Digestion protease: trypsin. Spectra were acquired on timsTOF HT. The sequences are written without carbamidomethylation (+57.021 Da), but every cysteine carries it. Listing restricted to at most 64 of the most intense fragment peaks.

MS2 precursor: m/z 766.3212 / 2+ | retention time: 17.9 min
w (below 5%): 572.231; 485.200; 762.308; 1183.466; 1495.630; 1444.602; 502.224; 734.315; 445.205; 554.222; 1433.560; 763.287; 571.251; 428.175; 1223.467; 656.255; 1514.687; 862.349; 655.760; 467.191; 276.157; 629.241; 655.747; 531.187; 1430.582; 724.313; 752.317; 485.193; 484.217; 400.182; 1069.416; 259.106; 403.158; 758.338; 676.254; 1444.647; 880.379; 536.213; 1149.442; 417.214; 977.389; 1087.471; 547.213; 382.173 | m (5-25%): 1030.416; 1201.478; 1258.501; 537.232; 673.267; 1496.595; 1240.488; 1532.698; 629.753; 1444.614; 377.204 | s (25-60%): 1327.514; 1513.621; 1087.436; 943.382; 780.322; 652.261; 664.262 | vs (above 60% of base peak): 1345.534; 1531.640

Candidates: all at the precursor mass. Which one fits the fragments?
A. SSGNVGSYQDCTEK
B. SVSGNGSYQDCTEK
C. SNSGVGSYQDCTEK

Answer: B
Counting the matched b and y ions gives 13 for A, 18 for B and 13 for C.

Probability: 99%
Peaks accounted for: 259.106 (internal-SGN) | 276.157 (y2) | 377.204 (y3) | 428.175 (b5-17) | 445.205 (b5) | 484.217 (b6-18) | 485.200 (b6-17) | 502.224 (b6) | 537.232 (y4) | 571.251 (b7-18) | 572.231 (b7-17) | 629.753 (y11^2) | 652.261 (y5) | 664.262 (y12-18^2) | 673.267 (y12^2) | 734.315 (b8-18) | 752.317 (b8) | 762.308 (y6-18) | 763.287 (y6-17) | 780.322 (y6) | 880.379 (b9) | 943.382 (y7) | 977.389 (b10-18) | 1030.416 (y8) | 1069.416 (y9-18) | 1087.436 (y9) | 1183.466 (y10-18) | 1201.478 (y10) | 1240.488 (y11-18) | 1258.501 (y11) | 1327.514 (y12-18) | 1345.534 (y12) | 1444.602 (y13) | 1531.640 (p)